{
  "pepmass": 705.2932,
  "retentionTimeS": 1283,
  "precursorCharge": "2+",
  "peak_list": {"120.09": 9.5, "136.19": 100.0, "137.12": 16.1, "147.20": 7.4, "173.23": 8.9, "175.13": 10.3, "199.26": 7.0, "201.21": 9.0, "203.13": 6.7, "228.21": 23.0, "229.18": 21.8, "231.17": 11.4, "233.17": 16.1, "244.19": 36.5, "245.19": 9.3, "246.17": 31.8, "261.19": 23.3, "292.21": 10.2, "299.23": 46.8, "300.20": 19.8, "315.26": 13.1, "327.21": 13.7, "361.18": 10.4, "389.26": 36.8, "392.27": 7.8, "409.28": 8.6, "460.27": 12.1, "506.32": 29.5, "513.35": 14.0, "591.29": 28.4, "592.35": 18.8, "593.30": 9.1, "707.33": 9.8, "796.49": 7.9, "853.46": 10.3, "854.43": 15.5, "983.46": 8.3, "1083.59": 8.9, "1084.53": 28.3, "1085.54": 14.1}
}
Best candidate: YYTEFDMGNNR
Conf.: 0.98
PTMs: none
Calculated monoisotopic mass: 1408.5718 Da
Error: +0.1 ppm
Matched intensity: 19%
Cleavages seen: 5 of 10
Protein: Lysosomal aspartic protease (409341, A0A7M7R743)
Position in protein: 368-378
Organism: Apis mellifera
Neutral mass: 1408.572 Da
Annotation:
120.09  imm F
175.13  y1+
299.23  a2+
327.21  b2+
460.27  y4+
591.29  y5+
853.46  y7+
1083.59  y9+

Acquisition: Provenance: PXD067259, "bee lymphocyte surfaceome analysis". organism=Apis mellifera. Hemolymph hemocytes pelleted, washed with EDTA-DPBS or EDTA-ABC, cell-surface shaving with trypsin 1 h at 37°C, supernatant further digested 16 h, Omix tip cleanup; nano LC (uPAC column) on Orbitrap Exploris 240, 60 min DDA shotgun. Recorded for this sample: material: hemocytes; extract: cell-surface tryptic shaving peptides. The digest was prepared with trypsin. The mass spectrometer used was Orbitrap Exploris 240, with HCD as the fragmentation method. Fragment tolerance: 0.5 m/z.